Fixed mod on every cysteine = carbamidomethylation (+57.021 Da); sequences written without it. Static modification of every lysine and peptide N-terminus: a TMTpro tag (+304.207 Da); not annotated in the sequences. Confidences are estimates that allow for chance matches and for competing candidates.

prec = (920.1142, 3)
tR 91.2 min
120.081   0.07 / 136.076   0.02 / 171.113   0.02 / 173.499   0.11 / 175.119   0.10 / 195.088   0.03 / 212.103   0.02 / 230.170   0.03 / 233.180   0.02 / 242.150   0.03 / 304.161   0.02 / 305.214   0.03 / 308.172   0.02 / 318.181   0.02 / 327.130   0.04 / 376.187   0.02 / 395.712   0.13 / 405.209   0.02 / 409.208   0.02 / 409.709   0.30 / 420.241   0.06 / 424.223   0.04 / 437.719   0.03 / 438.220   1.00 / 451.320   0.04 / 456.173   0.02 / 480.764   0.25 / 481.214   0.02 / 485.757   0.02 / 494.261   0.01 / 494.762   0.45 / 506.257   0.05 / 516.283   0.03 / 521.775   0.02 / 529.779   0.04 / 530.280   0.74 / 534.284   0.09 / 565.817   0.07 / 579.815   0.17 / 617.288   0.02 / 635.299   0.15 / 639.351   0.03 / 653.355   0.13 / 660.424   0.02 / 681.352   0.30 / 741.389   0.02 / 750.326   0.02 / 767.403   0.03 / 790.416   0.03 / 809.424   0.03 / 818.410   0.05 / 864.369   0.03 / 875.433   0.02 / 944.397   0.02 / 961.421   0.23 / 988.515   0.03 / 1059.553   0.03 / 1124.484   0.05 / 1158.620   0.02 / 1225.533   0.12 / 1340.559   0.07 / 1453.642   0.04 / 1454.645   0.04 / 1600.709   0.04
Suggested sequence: DNFHGLAVFLDTYPNDETTER [high]
Modifications: only the fixed ones; Elemental formula: C116[13C]7H181N29[15N]2O41; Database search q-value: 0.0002; Protein match: Lman2 protein (Lman2, B0BNG3); Taxon: Rattus norvegicus; Measured neutral mass: 2757.321 Da
Fragment assignments: imm. F = 120.081 | imm. Y = 136.076 | int(GL) = 171.113 | y1 = 175.119 | int(HG) = 195.088 | int(PN) = 212.103 | int(GLA) = 242.150 | y2 = 304.161 | cleaved tag = 305.214 | int(HGL) = 308.172 | int(AVF) = 318.181 | int(PND) = 327.130 | int(FLD) = 376.187 | y3 = 405.209 | b4++ = 409.709 | b1 = 420.241 | b5++ = 438.220 | int(PNDE) = 456.173 | y8++ = 481.214 | b6-H2O++ = 485.757 | b6++ = 494.762 | y4 = 506.257 | b7++ = 530.280 | b2 = 534.284 | b8++ = 579.815 | y5-H2O = 617.288 | y5 = 635.299 | b9++ = 653.355 | b3 = 681.352 | y6 = 750.326 | b11++ = 767.403 | a4 = 790.416 | b4 = 818.410 | y7 = 864.369 | b5 = 875.433 | y8-NH3 = 944.397 | y8 = 961.421 | b6 = 988.515 | b7 = 1059.553 | y9 = 1124.484 | b8 = 1158.620 | y10 = 1225.533 | y11 = 1340.559 | y12 = 1453.642 | y12 iso1 = 1454.645 | y13 = 1600.709

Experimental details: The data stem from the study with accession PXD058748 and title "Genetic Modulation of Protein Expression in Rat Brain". The sample comes from Rattus norvegicus. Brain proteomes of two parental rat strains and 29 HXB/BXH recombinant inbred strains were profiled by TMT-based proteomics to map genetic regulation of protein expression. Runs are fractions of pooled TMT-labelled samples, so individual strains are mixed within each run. Experimental condition: material: whole brain. Digested with trypsin. Instrument: Orbitrap Fusion (fragmentation by HCD).